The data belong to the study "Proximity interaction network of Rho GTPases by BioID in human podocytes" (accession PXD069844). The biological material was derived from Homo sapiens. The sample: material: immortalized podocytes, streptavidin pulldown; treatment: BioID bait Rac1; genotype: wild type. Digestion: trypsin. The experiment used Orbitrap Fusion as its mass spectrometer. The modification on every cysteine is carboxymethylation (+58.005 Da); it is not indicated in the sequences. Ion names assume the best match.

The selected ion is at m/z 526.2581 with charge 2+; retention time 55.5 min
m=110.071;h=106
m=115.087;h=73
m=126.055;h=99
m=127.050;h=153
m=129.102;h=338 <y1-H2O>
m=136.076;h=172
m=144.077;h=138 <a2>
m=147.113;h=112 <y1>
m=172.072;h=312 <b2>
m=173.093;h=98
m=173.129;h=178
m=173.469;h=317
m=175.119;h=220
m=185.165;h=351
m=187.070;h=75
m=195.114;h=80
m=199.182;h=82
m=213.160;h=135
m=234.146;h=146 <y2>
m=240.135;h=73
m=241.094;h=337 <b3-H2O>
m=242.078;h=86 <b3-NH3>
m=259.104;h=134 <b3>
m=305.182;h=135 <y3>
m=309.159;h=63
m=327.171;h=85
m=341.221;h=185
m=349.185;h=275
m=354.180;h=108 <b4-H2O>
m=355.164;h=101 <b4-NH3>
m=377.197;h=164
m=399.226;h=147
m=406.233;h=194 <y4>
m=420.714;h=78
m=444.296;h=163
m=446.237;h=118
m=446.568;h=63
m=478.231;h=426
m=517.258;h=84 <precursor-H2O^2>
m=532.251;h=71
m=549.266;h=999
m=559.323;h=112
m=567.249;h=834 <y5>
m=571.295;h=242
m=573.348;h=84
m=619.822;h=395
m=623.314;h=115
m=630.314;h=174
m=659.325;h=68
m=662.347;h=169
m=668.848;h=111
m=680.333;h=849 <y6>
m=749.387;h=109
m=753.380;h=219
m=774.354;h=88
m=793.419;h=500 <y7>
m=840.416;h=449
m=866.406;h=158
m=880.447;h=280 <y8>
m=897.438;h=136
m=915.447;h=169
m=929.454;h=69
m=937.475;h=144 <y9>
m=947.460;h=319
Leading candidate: NGSLICTASK
Posterior probability: 99%
Mods: only the fixed ones | Error: +0.1 ppm | Matched intensity: 37% | Neutral mass: 1050.502 Da | Order not shown by the fragments: none